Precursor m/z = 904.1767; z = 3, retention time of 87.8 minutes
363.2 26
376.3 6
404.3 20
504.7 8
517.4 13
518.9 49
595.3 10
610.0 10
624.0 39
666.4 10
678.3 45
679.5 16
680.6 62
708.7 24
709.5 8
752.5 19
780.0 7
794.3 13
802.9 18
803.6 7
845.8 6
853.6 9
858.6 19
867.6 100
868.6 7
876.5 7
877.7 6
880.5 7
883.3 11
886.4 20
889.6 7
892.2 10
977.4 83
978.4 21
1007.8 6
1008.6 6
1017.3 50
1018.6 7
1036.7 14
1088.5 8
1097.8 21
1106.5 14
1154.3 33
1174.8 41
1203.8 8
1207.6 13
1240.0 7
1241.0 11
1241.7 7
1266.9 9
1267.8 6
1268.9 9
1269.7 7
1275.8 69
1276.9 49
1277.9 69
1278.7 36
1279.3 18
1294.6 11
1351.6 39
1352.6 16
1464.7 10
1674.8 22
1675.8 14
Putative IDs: {"(+304.21)-VISK(+304.21)PLLGSTEPSDTVDSTR": "very strong"}
Monoisotopic mass: 2709.5046 Da; Precursor error: +1.4 ppm; Share of listed intensity explained: 66%; Backbone bonds with an ion: 13 of 19; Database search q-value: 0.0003; Species: Rattus norvegicus; Precursor neutral mass: 2709.508 Da; Residues whose order the peaks leave open: S3-K4, P5-L6, S13-D14, T15-D17, S18-T19
Matched peaks:
y3 363.2
a1 376.3
b1 404.3
b2 517.4
b4^2+ 518.9
y11-H2O^2+ 595.3
b6^2+ 624.0
y6 678.3
y6 isotope 679.5
b7^2+ 680.6
b8^2+ 709.5
b9^2+ 752.5
b10-H2O^2+ 794.3
b10^2+ 802.9
b11-H2O^2+ 858.6
b11^2+ 867.6
y8 880.5
y9 977.4
y9 isotope 978.4
b14^2+ 1017.3
b4-H2O 1018.6
b4 1036.7
y18^2+ 1097.8
y10 1106.5
y19^2+ 1154.3
b17^2+ 1174.8
y11 1207.6
b19^2+ 1268.9
y12 1294.6
y13 1351.6
y13 isotope 1352.6
y14 1464.7
y16 1674.8
y16 isotope 1675.8

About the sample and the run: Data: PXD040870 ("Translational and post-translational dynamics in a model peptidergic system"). The sample derives from Rattus norvegicus. The sample: strain: Sprague Dawley; material: supraoptic nucleus (neuronal cell bodies); group: treatments mixed within TMT plex: control and 48 h water deprivation; fraction: 13. The protease here was trypsin. Note that the data were acquired on Orbitrap Fusion Lumos with CID fragmentation. Low-resolution MS/MS; allow 0.5 m/z on fragment masses.